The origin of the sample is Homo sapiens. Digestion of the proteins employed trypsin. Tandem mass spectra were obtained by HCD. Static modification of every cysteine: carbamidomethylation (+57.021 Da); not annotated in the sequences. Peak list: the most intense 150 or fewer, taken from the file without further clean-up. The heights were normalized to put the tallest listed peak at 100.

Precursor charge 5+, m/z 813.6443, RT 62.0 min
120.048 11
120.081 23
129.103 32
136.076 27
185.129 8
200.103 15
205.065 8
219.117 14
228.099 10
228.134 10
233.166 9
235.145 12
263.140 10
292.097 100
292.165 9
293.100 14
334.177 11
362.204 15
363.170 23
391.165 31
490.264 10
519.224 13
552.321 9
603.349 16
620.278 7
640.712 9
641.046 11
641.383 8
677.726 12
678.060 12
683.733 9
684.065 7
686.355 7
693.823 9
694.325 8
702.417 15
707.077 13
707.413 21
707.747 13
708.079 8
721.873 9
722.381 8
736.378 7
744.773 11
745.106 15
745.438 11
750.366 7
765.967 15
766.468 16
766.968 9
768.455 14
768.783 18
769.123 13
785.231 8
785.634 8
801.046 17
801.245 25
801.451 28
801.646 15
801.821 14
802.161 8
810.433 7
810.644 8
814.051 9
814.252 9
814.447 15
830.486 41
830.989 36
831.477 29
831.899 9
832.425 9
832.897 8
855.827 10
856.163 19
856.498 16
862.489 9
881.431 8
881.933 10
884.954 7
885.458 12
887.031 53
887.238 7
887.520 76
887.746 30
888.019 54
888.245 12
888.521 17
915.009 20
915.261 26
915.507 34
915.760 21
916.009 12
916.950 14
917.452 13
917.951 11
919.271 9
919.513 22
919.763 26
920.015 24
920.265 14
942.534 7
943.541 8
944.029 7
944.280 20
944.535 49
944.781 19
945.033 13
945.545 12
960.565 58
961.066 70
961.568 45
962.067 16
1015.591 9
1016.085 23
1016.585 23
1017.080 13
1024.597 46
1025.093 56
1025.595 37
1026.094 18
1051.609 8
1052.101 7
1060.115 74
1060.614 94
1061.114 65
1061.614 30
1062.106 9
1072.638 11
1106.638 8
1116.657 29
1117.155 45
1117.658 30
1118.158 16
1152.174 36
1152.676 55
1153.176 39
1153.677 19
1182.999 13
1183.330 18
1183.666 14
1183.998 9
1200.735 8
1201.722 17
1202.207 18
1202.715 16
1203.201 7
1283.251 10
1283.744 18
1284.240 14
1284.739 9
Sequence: SGM(ox)VQTEAQYKFIYVAIAQFIETTKKKLEVLQSQK, probability 0.99
Molecular formula: C185H299N45O55S; Monoisotopic mass: 4063.1704 Da; Error: +3.6 ppm; Organism: Homo sapiens; Measured neutral mass: 4063.185 Da; Order not fixed by the main ion series: S1-M3, E7-F12, T23-K25, L28-E29, S33-K35
Peak annotations: 120.081 (immonium F), 129.103 (y1-H2O+), 136.076 (immonium Y), 185.129 (internal AI), 200.103 (internal AQ), 205.065 (internal GM(ox)), 228.099 (b3-CH4SO+), 228.134 (internal VQ), 235.145 (internal YV-CO), 263.140 (internal YV), 292.097 (b3+), 292.165 (internal YK), 293.100 (b3+ isotope), 334.177 (internal YVA), 362.204 (y3+), 363.170 (a4+), 391.165 (b4+), 490.264 (y4+), 519.224 (b5+), 552.321 (internal YKFI), 603.349 (y5+), 620.278 (b6+), 640.712 (y16+++), 641.046 (y16+++ isotope), 641.383 (y16+++ 2nd isotope), 693.823 (b12++), 694.325 (b12++ isotope), 702.417 (y6+), 707.077 (y18+++), 707.413 (y18+++ isotope), 707.747 (y18+++ 2nd isotope), 708.079 (y18+++ 3rd isotope), 744.773 (y19+++), 745.106 (y19+++ isotope), 745.438 (y19+++ 2nd isotope), 750.366 (b13++), 765.967 (y13++), 766.468 (y13++ isotope), 766.968 (y13++ 2nd isotope), 768.455 (y20+++), 768.783 (y20+++ isotope), 769.123 (y20+++ 2nd isotope), 830.486 (y14++), 830.989 (y14++ isotope), 831.899 (b14++), 855.827 (y22+++), 856.163 (y22+++ isotope), 856.498 (y22+++ 2nd isotope), 881.431 (b15++), 881.933 (b15++ isotope), 887.031 (y15++), 916.950 (b16++), 917.452 (b16++ isotope), 917.951 (b16++ 2nd isotope), 944.535 (y8+), 945.545 (y8+ isotope), 960.565 (y16++), 961.066 (y16++ isotope), 961.568 (y16++ 2nd isotope), 962.067 (y16++ 3rd isotope), 1015.591 (y17-H2O++), 1016.085 (y17-NH3++), 1016.585 (y17-NH3++ isotope), 1017.080 (y17-NH3++ 2nd isotope), 1024.597 (y17++), 1025.093 (y17++ isotope), 1025.595 (y17++ 2nd isotope), 1026.094 (y17++ 3rd isotope), 1051.609 (y18-NH3++), 1052.101 (y18-NH3++ isotope), 1060.115 (y18++), 1060.614 (y18++ isotope), 1061.114 (y18++ 2nd isotope), 1061.614 (y18++ 3rd isotope), 1072.638 (y9+), 1116.657 (y19++), 1117.155 (y19++ isotope), 1117.658 (y19++ 2nd isotope), 1118.158 (y19++ 3rd isotope), 1152.174 (y20++), 1152.676 (y20++ isotope), 1153.176 (y20++ 2nd isotope), 1153.677 (y20++ 3rd isotope), 1200.735 (y10+), 1283.251 (y22++), 1283.744 (y22++ isotope), 1284.240 (y22++ 2nd isotope), 1284.739 (y22++ 3rd isotope)